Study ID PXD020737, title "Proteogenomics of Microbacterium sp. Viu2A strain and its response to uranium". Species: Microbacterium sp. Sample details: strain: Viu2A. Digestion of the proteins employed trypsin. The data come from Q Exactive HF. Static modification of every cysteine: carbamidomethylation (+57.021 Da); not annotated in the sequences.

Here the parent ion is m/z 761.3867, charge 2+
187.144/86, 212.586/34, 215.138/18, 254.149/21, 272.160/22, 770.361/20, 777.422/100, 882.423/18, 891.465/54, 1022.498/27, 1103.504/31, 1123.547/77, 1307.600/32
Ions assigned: y7 777.42, y8 +N 891.47, y9 +M 1022.50, y10 +T 1123.55, a3 272.16
Call: EGIVTMNPISGTFR (0.90)
Modified residues: none | Calculated monoisotopic mass: 1520.7657 Da | Precursor error: -4.5 ppm